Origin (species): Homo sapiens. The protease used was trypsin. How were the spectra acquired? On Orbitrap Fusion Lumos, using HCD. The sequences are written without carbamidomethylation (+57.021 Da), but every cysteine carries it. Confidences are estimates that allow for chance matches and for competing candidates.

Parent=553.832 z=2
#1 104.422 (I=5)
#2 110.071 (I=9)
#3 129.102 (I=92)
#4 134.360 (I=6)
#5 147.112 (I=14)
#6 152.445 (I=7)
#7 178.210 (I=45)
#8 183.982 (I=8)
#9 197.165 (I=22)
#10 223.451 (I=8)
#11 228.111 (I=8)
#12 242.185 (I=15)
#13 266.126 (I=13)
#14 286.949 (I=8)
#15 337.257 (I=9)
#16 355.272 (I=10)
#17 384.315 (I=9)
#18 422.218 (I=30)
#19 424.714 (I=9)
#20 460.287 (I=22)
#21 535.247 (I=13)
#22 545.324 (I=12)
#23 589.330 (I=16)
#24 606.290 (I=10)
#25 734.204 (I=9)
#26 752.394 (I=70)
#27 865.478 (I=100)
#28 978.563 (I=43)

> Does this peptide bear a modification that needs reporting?
Yes, the peptide has a diglycine remnant of ubiquitin on K6.

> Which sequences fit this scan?
#1 KLIYEK[+114.0429]AK (prob. 0.98)

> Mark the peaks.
[(129.102, "y(1)-H2O"), (147.112, "y(1)"), (242.185, "b(2)"), (337.257, "b(3)-H2O"), (355.272, "b(3)"), (460.287, "y(3)"), (545.324, "precursor-NH3^2+"), (589.330, "y(4)"), (606.290, "int YEK[+114.0429]A"), (752.394, "y(5)"), (865.478, "y(6)"), (978.563, "y(7)")]

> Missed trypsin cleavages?
1, namely after K1.

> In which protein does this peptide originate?
Large ribosomal subunit protein uL30 (RPL7, P18124), residues 48 to 55.

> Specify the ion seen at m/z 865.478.
The identity of the m/z 865.478 peak is y(6): the last 6 residues (IYEKAK), charge 1+.